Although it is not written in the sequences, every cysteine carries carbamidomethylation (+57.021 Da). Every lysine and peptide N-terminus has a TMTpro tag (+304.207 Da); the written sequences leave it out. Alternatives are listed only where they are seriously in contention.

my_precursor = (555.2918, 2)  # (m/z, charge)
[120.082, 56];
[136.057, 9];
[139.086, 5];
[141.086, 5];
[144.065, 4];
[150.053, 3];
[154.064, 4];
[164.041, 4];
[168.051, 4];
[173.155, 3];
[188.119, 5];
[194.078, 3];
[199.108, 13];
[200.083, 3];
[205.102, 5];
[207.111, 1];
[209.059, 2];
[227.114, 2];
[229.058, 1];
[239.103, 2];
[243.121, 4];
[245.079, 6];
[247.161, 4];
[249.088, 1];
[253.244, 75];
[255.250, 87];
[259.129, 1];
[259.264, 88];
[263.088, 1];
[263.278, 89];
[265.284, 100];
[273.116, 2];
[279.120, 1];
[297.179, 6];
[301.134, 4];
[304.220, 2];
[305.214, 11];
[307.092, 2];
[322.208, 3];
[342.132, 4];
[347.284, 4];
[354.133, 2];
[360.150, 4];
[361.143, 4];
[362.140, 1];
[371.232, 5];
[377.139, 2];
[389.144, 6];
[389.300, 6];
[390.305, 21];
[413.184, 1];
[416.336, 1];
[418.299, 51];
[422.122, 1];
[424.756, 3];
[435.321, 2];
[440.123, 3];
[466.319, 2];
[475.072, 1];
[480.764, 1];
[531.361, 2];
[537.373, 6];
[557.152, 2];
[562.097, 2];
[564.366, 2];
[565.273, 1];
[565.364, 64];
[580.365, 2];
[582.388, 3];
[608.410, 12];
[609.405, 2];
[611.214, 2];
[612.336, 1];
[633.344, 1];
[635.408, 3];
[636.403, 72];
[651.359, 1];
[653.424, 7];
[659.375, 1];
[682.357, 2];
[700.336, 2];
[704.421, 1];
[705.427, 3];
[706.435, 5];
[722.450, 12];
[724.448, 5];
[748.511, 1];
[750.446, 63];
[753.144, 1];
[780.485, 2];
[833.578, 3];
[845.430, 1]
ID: IFANPED
How sure: 90%
Modified residues: only the fixed ones
Formula: C44[13C]7H77N9[15N]2O16
Monoisotopic mass: 1108.5725 Da
Bond coverage: 5 of 6
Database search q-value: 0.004
Precursor neutral mass: 1108.569 Da
Specificity: one end was not made by the enzyme
Annotation: imm. F 120.082, y2-18 245.079, y2 263.088, intact tag 305.214, y3-18 342.132, a1 390.305, b1 418.299, a2 537.373, b2 565.364, a3 608.410, b3 636.403, a4 722.450, b4 750.446

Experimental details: Source organism: Cricetulus griseus. Conditions of this sample: run type: fraction series; strain: CHO-K1 GS; material: cells; extract: tryptic peptides, high pH reversed-phase fraction; fraction: fraction 1. Digestion was done with trypsin. The instrument was timsTOF Pro.